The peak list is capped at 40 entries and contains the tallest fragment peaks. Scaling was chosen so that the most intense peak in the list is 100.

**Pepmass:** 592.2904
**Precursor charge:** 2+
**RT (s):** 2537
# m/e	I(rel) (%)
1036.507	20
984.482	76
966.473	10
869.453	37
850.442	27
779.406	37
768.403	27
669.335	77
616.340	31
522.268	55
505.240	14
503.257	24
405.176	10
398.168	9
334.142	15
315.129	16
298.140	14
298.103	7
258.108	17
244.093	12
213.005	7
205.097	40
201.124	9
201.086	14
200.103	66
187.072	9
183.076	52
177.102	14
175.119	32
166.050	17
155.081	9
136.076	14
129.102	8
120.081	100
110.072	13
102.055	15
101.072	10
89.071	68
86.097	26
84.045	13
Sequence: FGEAYLAQER
Chance of being right: 0.99
Competing matches: none
PTMs: none
Monoisotopic mass: 1182.5669 Da
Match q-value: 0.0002
Measured neutral mass: 1182.566 Da
Residues whose order the peaks leave open: A7-E9
Ion assignments:
mz,ion
175.119,y1
503.257,y4
616.340,y5
779.406,y6
850.442,y7
1036.507,y9
205.097,b2
334.142,b3
405.176,b4
177.102,a2
258.108,int(GEA)
84.045,imm E-18
86.097,imm L/I
101.072,imm Q
102.055,imm E
120.081,imm F
136.076,imm Y
Probably co-isolated: AQDTVFPSYR/2 at m/z 592.29, with b2 200.103, b3 315.129, y4 522.268, y5 669.335, y6 768.403, y7 869.453, y8 984.482

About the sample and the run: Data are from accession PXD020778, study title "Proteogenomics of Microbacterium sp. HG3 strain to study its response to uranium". Source species: Microbacterium sp. Conditions of this sample: strain: HG3. Digestion protease: trypsin. The instrument used was Q Exactive HF.